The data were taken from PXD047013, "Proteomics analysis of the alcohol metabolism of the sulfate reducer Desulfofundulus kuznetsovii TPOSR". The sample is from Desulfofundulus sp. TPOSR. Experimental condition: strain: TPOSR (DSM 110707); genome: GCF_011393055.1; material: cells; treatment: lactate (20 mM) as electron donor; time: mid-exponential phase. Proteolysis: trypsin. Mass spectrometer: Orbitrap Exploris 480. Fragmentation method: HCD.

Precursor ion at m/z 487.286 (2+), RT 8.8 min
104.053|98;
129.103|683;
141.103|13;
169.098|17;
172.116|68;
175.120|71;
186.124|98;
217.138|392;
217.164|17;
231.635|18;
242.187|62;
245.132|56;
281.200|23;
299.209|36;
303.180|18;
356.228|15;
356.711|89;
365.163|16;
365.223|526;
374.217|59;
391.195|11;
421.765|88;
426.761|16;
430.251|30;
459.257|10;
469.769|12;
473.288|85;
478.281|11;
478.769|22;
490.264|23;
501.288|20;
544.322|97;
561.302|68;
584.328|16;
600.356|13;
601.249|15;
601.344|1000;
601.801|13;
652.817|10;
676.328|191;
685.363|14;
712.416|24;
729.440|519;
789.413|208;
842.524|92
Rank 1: MLKGAVAQR
Confidence: near certain
Molecular formula: C41H76N14O11S
Matched intensity: 71%
Cleavages seen: 8 of 8
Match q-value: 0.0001
Precursor neutral mass: 972.557 Da
Order not fixed by the main ion series: none
Matched peaks:
104.053 → M immonium
175.120 → y(1)
186.124 → int. KG
217.138 → a(2)
242.187 → int. LK
245.132 → b(2)
299.209 → int. LKG
303.180 → y(2)
356.228 → int. KGAV
356.711 → y(7)-NH3++
365.223 → y(7)++
374.217 → y(3)
421.765 → y(8)++
430.251 → b(4)
473.288 → y(4)
478.281 → precursor-H2O++
478.769 → precursor-NH3++
501.288 → b(5)
544.322 → y(5)
600.356 → b(6)
601.344 → y(6)
712.416 → y(7)-NH3
729.440 → y(7)
842.524 → y(8)